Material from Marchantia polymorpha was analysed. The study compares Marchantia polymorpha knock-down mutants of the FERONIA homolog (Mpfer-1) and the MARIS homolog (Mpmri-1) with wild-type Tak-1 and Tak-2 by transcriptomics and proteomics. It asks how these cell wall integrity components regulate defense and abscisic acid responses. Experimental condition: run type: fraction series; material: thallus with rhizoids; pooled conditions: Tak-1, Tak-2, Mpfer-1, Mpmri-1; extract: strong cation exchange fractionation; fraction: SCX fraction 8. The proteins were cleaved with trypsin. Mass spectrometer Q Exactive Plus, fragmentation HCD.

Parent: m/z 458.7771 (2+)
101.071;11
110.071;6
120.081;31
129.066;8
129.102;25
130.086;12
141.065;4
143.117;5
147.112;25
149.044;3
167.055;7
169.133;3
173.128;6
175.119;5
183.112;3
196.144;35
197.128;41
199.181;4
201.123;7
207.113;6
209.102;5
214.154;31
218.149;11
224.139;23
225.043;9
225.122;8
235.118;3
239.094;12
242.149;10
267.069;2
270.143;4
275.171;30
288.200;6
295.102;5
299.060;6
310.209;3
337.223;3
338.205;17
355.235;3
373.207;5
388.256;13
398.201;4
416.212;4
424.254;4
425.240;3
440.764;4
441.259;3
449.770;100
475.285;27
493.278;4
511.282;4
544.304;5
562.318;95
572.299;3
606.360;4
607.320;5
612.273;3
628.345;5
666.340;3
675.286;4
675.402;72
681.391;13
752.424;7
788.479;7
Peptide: QLLSSLGAK, firm
Chemical formula: C40H73N11O13
Calculated monoisotopic mass: 915.5389 Da
Precursor error: +0.8 ppm
Share of listed intensity explained: 69%
From protein: Glutaredoxin domain-containing protein (Mp_5g00480, A0AAF6BDG7)
Residues: 31-39
Protein's organism: Marchantia polymorpha
Precursor neutral mass: 915.540 Da
Residues whose order the peaks leave open: none
Fragment assignments:
- 101.071: a1
- 129.066: GA internal
- 129.102: y1-H2O
- 130.086: y1-NH3
- 147.112: y1
- 201.123: y2-NH3
- 214.154: a2
- 218.149: y2
- 224.139: b2-H2O
- 225.122: b2-NH3
- 242.149: b2
- 275.171: y3
- 337.223: b3-H2O
- 338.205: y7^2+
- 355.235: b3
- 388.256: y4
- 424.254: b4-H2O
- 425.240: b4-NH3
- 449.770: precursor-H2O^2+
- 475.285: y5
- 511.282: b5-H2O
- 544.304: y6-H2O
- 562.318: y6
- 675.402: y7
- 681.391: b7-H2O
- 752.424: b8-H2O
- 788.479: y8